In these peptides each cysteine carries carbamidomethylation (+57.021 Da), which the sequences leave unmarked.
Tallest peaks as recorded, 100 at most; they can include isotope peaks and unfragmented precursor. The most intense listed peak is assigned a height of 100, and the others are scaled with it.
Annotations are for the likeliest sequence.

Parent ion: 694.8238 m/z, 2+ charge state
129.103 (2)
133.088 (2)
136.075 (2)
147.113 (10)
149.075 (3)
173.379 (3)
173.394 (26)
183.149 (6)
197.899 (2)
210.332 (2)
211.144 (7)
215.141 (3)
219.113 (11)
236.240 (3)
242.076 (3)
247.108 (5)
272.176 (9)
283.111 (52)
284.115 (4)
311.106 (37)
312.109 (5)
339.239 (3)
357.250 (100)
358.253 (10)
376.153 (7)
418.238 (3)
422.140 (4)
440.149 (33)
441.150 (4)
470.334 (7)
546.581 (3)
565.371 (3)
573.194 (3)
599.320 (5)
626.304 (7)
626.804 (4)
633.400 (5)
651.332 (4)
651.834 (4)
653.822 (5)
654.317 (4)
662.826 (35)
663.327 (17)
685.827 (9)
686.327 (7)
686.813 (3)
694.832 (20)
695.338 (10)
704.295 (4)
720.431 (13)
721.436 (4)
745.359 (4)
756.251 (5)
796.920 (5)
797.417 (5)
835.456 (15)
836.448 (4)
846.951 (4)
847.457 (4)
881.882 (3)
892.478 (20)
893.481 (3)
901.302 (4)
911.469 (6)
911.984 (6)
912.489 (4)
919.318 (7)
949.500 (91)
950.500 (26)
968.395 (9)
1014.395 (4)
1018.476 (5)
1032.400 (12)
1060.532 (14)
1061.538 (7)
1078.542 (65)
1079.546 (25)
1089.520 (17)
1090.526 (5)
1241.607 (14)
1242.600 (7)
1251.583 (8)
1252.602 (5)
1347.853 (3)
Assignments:
m/z 147.113: y1 +K
m/z 357.250: y3 +PL
m/z 470.334: y4 +I
m/z 633.400: y5 +Y
m/z 720.431: y6 +S
m/z 835.456: y7 +N[Deamidated]
m/z 892.478: y8 +G
m/z 949.500: y9 +G
m/z 1078.542: y10 +E
m/z 1241.607: y11 +Y
m/z 311.106: b2 +M[Oxidation]Y
m/z 440.149: b3 +E
m/z 756.251: b7
m/z 919.318: b8 +Y
m/z 1032.400: b9 +I
m/z 129.103: y1-H2O
m/z 339.239: y3-H2O
m/z 1060.532: y10-H2O
m/z 247.108: b2-CH4SO
m/z 376.153: b3-CH4SO
m/z 422.140: b3-H2O
m/z 901.302: b8-H2O
m/z 968.395: b9-CH4SO
m/z 1014.395: b9-H2O
m/z 283.111: a2
m/z 662.826: prec-CH4SO²⁺
m/z 183.149: int IP-CO
m/z 211.144: int IP
m/z 136.075: imm(Y)
m/z 284.115: a2 iso1
m/z 312.109: b2 iso1
m/z 358.253: y3 iso1
m/z 441.150: b3 iso1
m/z 663.327: prec-CH4SO²⁺ iso1
m/z 721.436: y6 iso1
m/z 893.481: y8 iso1
m/z 950.500: y9 iso1
m/z 1061.538: y10-H2O iso1
m/z 1079.546: y10 iso1
m/z 1242.600: y11 iso1
Top candidate: M[Oxidation]YEGGN[Deamidated]SYIPLK (high)
PTMs: oxidation on M1 and deamidation on N6
Chemical formula: C62H93N13O21S
Mass error: +0.1 ppm
Share of listed intensity explained: 73%
Backbone bonds with an ion: 10 of 11
Protein match: Protein translocase subunit SecY (secY, A0A0D8FYR4)
Measured neutral mass: 1387.633 Da
Order not fixed by the main ion series: P10-L11

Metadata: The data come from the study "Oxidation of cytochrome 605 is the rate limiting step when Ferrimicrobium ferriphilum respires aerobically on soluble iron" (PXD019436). The sample under study is from Ferrimicrobium acidiphilum DSM 19497. Sample conditions: run type: fraction series; strain: DSM 19497; material: cells; fraction: basic reverse phase fraction 06. Proteins were subjected to digestion with trypsin. Data were collected with HCD fragmentation on Orbitrap Fusion.